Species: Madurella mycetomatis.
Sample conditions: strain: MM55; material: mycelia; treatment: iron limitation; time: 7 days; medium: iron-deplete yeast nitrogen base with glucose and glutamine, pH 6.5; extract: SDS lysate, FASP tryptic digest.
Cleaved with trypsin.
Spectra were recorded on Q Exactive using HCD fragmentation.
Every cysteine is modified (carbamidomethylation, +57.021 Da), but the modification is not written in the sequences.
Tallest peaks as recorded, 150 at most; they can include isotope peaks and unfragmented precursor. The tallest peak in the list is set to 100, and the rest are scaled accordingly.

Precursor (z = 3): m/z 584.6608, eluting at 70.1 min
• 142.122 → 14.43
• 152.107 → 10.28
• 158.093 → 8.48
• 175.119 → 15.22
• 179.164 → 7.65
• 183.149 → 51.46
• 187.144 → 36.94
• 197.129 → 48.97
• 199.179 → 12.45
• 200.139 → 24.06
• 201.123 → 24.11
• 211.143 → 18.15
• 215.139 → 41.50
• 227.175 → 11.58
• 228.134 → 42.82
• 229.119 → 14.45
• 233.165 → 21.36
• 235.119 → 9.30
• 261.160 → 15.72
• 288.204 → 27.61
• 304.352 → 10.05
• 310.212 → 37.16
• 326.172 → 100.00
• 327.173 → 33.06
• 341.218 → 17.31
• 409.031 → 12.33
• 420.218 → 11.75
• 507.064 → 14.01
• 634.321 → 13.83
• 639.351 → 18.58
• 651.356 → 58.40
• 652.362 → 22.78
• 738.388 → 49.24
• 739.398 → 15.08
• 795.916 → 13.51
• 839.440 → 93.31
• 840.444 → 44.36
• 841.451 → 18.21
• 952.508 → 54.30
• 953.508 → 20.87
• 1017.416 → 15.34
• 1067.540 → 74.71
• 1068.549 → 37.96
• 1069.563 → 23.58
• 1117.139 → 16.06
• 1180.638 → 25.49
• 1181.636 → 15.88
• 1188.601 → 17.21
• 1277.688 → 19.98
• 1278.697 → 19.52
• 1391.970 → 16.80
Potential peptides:
- LTLFPLDITSPHELR (99%)
Modifications: none; Precursor error: -0.7 ppm; Backbone bonds with an ion: 10 of 14; Protein match: Pyrimidine-specific ribonucleoside hydrolase RihA (MMYC01_202849, A0A175W8S5); Protein's organism: Madurella mycetomatis; Precursor neutral mass: 1750.961 Da
Peak annotations: 175.119 is y1, 288.204 is y2, 651.356 is y5, 738.388 is y6, 839.440 is y7, 420.218 is y7(2+), 952.508 is y8, 1067.540 is y9, 1180.638 is y10, 1277.688 is y11, 639.351 is y11(2+), 215.139 is b2, 158.093 is y1-17, 634.321 is y5-17, 197.129 is b2-18, 310.212 is b3-18, 187.144 is a2, 183.149 is int PL-28, 201.123 is int LD-28, 211.143 is int PL, 229.119 is int LD, 233.165 is int LF-28, 235.119 is int PH, 261.160 is int LF, 326.172 is int PLD, 327.173 is int PLD isotope, 652.362 is y5 isotope, 739.398 is y6 isotope, 840.444 is y7 isotope, 841.451 is y7 2nd isotope, 953.508 is y8 isotope, 1068.549 is y9 isotope, 1181.636 is y10 isotope, 1278.697 is y11 isotope